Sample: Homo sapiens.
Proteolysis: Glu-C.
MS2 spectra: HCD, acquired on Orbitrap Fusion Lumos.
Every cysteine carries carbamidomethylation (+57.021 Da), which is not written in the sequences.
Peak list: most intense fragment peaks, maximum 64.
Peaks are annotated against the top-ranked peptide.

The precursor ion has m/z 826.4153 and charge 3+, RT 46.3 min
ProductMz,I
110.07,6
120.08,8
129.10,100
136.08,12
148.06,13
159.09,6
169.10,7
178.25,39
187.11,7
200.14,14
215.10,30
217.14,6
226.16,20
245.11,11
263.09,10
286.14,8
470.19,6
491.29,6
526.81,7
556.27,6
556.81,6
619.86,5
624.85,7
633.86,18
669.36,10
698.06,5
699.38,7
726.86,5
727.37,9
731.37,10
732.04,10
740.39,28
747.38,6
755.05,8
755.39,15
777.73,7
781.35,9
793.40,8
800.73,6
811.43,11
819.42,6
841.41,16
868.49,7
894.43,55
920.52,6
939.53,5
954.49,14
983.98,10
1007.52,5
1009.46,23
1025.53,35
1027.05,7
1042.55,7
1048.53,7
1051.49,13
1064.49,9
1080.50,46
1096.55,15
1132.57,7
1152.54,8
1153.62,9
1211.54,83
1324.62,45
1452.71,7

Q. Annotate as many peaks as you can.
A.
- y1, 148.06
- y2, 263.09
- y6, 781.35
- y7, 894.43
- y8, 1009.46
- y9, 1080.50
- y10, 1211.54
- y11, 1324.62
- y12, 1452.71
- y12^2, 726.86
- y17^2, 983.98
- y19^2, 1096.55
- y19^3, 731.37
- y20^3, 755.05
- b2, 215.10
- b3, 286.14
- b8, 841.41
- b9, 954.49
- b10, 1025.53
- b11, 1153.62
- b12^2, 633.86
- b13^2, 699.38
- b10-H2O, 1007.52
- b12-H2O^2, 624.85
- a2, 187.11
- int AP, 169.10
- int AK, 200.14
- int PK, 226.16
- int PKSQD, 556.27
- int PKSQDL, 669.36
- Y immonium, 136.08
- y12^2 13C, 727.37
- y20^3 13C, 755.39

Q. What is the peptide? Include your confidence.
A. VDAPKSQDLAKIMADIRAQYDE
Probability: 99%
Other contenders: none